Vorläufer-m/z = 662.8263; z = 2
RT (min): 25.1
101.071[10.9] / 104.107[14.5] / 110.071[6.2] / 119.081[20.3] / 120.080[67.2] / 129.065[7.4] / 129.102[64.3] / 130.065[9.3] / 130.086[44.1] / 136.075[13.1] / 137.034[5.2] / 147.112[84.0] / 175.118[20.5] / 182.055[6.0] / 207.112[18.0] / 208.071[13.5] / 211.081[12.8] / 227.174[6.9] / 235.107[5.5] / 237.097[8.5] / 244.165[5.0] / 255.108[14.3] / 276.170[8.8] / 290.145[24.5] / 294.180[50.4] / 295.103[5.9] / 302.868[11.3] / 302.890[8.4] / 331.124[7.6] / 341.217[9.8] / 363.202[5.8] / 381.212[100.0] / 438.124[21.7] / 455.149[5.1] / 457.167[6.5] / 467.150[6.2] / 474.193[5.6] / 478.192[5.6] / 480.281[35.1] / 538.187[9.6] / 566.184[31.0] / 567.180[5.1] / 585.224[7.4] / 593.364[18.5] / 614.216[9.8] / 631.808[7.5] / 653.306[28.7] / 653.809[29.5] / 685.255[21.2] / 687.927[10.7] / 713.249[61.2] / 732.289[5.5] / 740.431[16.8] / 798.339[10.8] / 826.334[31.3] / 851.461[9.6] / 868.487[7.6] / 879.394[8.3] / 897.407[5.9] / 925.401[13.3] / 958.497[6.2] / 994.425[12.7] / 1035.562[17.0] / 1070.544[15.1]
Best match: TH[Oxidation]SDQFLVSFK - 0.75
Fragment annotation: 101.071 Imm-Q | 110.071 Imm-H | 120.080 Imm-F | 129.102 y1-H2O | 130.086 y1-NH3 | 147.112 y1 | 207.112 internal SF-CO | 235.107 internal SF | 237.097 b2-H2O | 255.108 b2 | 276.170 y2-H2O | 294.180 y2 | 331.124 internal SDQ | 363.202 y3-H2O | 381.212 y3 | 457.167 b4 | 478.192 internal SDQF | 480.281 y4 | 585.224 b5 | 593.364 y5 | 732.289 b6 | 740.431 y6 | 851.461 y7-NH3 | 868.487 y7 | 1070.544 y9

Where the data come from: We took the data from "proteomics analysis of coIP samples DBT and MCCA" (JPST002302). The sample originates from Mus musculus. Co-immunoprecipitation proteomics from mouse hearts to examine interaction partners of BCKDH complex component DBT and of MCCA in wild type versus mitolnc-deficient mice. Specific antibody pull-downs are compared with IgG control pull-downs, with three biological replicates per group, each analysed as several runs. Sample conditions: treatment: anti-DBT antibody pull-down. Proteolytic enzyme: trypsin. MS instrument: Q Exactive | fragmentation: HCD.